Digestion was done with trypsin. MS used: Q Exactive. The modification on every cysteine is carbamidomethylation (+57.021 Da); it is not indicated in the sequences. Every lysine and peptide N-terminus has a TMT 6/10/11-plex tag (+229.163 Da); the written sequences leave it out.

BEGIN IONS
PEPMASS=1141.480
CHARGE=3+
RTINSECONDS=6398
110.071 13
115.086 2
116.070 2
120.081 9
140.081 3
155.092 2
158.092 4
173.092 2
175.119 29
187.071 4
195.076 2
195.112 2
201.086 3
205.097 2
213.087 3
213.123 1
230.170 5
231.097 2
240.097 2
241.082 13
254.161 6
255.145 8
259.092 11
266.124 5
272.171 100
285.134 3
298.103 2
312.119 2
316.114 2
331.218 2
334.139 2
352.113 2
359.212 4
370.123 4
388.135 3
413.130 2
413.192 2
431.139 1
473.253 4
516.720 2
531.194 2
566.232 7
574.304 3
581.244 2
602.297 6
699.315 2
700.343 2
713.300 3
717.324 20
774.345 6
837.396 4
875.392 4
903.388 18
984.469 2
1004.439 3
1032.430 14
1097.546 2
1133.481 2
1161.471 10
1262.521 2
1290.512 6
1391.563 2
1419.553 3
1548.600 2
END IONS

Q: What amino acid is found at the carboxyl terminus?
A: Arginine (R).

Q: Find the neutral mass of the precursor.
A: In daltons, 3421.418, from (m/z − 1.00728) × 3.

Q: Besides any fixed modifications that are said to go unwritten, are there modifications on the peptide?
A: Yes. To be listed: deamidation on N4.

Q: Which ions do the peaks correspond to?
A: y2 at 272.171, y1 at 175.119, b4 at 717.324, b6 at 903.388, b7 at 1032.430, internal EE-H2O at 241.082, immonium H at 110.071, internal EE at 259.092, b8 at 1161.471, immonium F at 120.081, y2-NH3 at 255.145, b3 at 602.297, b5 at 774.345, b9 at 1290.512, y2-H2O at 254.161, cleaved tag at 230.170, internal HQ at 266.124, internal EEE-H2O at 370.123, y1-NH3 at 158.092, b1 at 359.212, b2 at 473.253, internal GE at 187.071, a6 at 875.392, y7 at 837.396, a7 at 1004.439, b10 at 1419.553, internal FH at 285.134, a3 at 574.304, internal EA at 201.086, internal EEE at 388.135, internal DP at 213.087, internal EE-CO at 231.097, b11 at 1548.600, a8 at 1133.481, a1 at 331.218, internal GEE at 316.114, internal GEE-H2O at 298.103, b4-H2O at 699.315, y9 at 1097.546, internal FHQ at 413.192, internal FG at 205.097, y8 at 984.469, internal EFG at 334.139, a10 at 1391.563, a9 at 1262.521, internal EA-CO at 173.092, internal EN(deam)GE at 431.139

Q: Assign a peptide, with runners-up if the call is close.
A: {"ENEN(deam)GEEEEEEAEFGEEDLFHQQGDPR": "secure"}

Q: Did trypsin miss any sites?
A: Missed cleavages: none.

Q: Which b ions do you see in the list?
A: b1, b2, b3, b4, b5, b6, b7, b8, b9, b10 and b11.

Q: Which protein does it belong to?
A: Lamin-B2 (LMNB2, Q03252), residues 585 to 611.